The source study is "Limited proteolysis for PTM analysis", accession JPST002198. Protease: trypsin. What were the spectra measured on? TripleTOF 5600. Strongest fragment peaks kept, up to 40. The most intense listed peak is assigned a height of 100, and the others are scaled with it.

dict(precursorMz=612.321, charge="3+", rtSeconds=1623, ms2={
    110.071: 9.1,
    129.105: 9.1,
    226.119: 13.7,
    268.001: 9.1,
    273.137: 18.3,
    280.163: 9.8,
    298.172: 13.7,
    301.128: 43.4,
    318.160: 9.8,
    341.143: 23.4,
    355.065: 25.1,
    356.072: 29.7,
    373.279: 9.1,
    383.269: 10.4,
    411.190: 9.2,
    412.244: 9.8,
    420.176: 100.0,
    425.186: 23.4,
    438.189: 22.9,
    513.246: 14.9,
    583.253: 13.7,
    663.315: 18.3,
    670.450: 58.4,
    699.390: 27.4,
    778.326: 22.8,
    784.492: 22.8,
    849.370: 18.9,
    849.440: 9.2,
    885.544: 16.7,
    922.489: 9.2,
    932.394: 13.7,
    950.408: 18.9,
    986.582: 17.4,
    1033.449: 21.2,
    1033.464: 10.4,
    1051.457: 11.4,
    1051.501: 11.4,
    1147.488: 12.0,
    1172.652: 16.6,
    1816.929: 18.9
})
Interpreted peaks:
b3-H2O 420.18
y6 670.45
b2 301.13
y13++ 699.39
internal PQD 341.14
b7++ 425.19
b3 438.19
b6 778.33
y7 784.49
b9-H2O 1033.45
b7 849.37
b8 950.41
a2 273.14
y9 986.58
y8 885.54
y11 1172.65
b8-H2O 932.39
internal PQ 226.12
b10++ 583.25
b10-H2O 1147.49
b9 1051.46
y15++ 849.44
immonium H 110.07
y3 373.28
Proposed peptide: HYHPQDATTNPSLLLK (confident)
Theoretical neutral mass: 1833.9373 Da | Matched intensity: 72% | Bonds covered: 10 of 15 | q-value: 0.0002 | From protein: Transaldolase A (talA, P0A869) | Position in protein: 25-40